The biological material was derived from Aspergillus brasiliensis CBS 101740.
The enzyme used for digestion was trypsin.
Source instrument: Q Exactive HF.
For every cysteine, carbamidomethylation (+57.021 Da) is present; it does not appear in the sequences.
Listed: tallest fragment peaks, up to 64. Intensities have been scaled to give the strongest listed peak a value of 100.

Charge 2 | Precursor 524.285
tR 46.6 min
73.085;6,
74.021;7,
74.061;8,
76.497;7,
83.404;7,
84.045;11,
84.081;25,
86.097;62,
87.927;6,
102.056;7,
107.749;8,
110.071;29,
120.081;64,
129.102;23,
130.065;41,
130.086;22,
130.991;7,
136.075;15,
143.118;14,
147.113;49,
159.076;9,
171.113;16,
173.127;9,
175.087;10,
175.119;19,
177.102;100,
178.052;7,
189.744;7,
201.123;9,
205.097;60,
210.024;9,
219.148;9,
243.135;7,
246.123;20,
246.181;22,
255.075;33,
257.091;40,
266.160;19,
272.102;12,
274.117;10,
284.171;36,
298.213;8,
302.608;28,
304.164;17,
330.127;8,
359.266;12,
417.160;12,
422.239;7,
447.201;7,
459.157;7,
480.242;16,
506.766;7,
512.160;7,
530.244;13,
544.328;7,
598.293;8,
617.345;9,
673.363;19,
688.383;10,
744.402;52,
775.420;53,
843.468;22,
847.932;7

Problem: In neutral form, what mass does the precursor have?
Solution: Applying (m/z − 1.00728) × 2 yields 1046.555 Da.

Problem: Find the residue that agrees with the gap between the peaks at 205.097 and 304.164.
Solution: Here the gap is 99.067, a match for valine (V) with its residue mass of 99.068.

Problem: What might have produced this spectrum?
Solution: GFVAEFLHK 99%

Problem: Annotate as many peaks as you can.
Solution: immonium E-18 84.045, immonium K-17 84.081, immonium L/I 86.097, immonium E 102.056, immonium H 110.071, immonium F 120.081, y1-18 129.102, y1-17 130.086, internal-VA-28 143.118, y1 147.113, internal-VA 171.113, a2 177.102, b2 205.097, y2-18 266.160, y2 284.171, b3 304.164, y7^2+ 422.239, y4 544.328, y5 673.363, y6 744.402, y7 843.468

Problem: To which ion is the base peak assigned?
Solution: For m/z 177.102, the assignment is a2: the first 2 residues (GF), charge 1+, minus CO.

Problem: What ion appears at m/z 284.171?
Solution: The peak at m/z 284.171 is the ion y2, which here means the last 2 residues (HK), charge 1+.

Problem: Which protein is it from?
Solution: Mannitol-1-phosphate 5-dehydrogenase (ASPBRDRAFT_117349, A0A1L9UX80), residues 16 to 24.

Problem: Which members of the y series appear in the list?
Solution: y1, y2, y4, y5, y6 and y7.